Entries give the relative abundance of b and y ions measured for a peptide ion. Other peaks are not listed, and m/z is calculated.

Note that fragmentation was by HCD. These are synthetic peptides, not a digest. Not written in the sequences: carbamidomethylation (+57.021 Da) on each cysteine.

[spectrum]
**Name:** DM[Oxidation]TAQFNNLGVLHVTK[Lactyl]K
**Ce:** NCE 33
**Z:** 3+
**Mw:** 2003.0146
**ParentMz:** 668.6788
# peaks
1. {147.113, 355} "y1"
2. {263.070, 809} "b2"
3. {342.706, 170} "y5++"
4. {347.229, 335} "y2"
5. {364.117, 318} "b3"
6. {448.277, 652} "y3"
7. {477.293, 165} "y8++"
8. {533.835, 94} "y9++"
9. {547.345, 342} "y4"
10. {647.878, 85} "y11++"
11. {684.404, 596} "y5"
12. {721.412, 257} "y12++"
13. {797.488, 550} "y6"
14. {871.483, 109} "y15++"
15. {896.556, 144} "y7"
16. {953.578, 1000} "y8"
17. {1066.662, 297} "y9"
18. {1180.705, 153} "y10"
19. {1294.748, 135} "y11"

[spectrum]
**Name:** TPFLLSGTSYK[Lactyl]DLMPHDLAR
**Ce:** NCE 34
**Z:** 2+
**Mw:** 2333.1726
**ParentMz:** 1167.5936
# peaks
1. {175.119, 249} "y1"
2. {199.108, 225} "b2"
3. {246.156, 72} "y2"
4. {346.176, 833} "b3"
5. {359.240, 399} "y3"
6. {459.260, 500} "b4"
7. {474.267, 127} "y4"
8. {572.344, 111} "b5"
9. {611.326, 57} "y5"
10. {659.376, 33} "b6"
11. {708.379, 1000} "y6"
12. {716.398, 27} "b7"
13. {839.419, 249} "y7"
14. {952.503, 474} "y8"
15. {1067.530, 269} "y9"
16. {1067.541, 269} "b10"
17. {1068.543, 134} "y18++"
18. {1267.646, 213} "y10"
19. {1267.657, 213} "b11"
20. {1382.684, 17} "b12"
21. {1430.710, 158} "y11"
22. {1517.742, 248} "y12"
23. {1618.789, 119} "y13"
24. {1675.811, 293} "y14"
25. {1762.843, 502} "y15"
26. {1875.927, 192} "y16"
27. {1989.011, 38} "y17"

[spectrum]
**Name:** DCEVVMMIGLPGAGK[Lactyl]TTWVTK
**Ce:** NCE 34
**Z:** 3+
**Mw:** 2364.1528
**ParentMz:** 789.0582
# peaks
1. {147.113, 262} "y1"
2. {248.160, 357} "y2"
3. {347.229, 138} "y3"
4. {533.308, 65} "y4"
5. {609.330, 709} "y11++"
6. {634.356, 112} "y5"
7. {735.404, 210} "y6"
8. {992.541, 243} "y8"
9. {1063.578, 144} "y9"
10. {1120.600, 280} "y10"
11. {1217.652, 1000} "y11"
12. {1387.758, 103} "y13"

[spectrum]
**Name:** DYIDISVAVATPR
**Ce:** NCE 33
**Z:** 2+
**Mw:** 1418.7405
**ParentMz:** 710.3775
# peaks
1. {175.119, 120} "y1"
2. {272.172, 170} "y2"
3. {279.098, 617} "b2"
4. {357.219, 73} "y7++"
5. {373.219, 158} "y3"
6. {392.182, 178} "b3"
7. {444.257, 174} "y4"
8. {507.209, 266} "b4"
9. {543.325, 225} "y5"
10. {614.362, 480} "y6"
11. {620.293, 25} "b5"
12. {707.325, 18} "b6"
13. {713.430, 273} "y7"
14. {800.462, 1000} "y8"
15. {913.547, 302} "y9"
16. {1028.573, 767} "y10"
17. {1047.536, 64} "b10"
18. {1141.658, 168} "y11"

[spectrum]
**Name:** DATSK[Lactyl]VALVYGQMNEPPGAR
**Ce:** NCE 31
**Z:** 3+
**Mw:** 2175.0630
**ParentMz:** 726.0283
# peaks
1. {175.119, 457} "y1"
2. {187.071, 74} "b2"
3. {200.619, 8} "y4++"
4. {246.156, 34} "y2"
5. {249.145, 118} "y5++"
6. {288.119, 71} "b3"
7. {303.178, 187} "y3"
8. {313.666, 7} "y6++"
9. {337.671, 8} "b6++"
10. {373.190, 37} "b7++"
11. {400.230, 241} "y4"
12. {429.732, 24} "b8++"
13. {479.266, 27} "b9++"
14. {497.283, 1000} "y5"
15. {528.748, 6} "y10++"
16. {575.267, 32} "b5"
17. {610.280, 31} "y11++"
18. {626.326, 177} "y6"
19. {653.338, 18} "b12++"
20. {674.336, 42} "b6"
21. {740.369, 278} "y7"
22. {745.373, 86} "b7"
23. {801.409, 8} "y15++"
24. {858.457, 83} "b8"
25. {871.409, 161} "y8"
26. {957.525, 66} "b9"
27. {999.468, 72} "y9"
28. {1056.489, 167} "y10"
29. {1120.589, 6} "b10"
30. {1177.610, 61} "b11"
31. {1219.552, 89} "y11"
32. {1318.621, 32} "y12"
33. {1601.810, 5} "y15"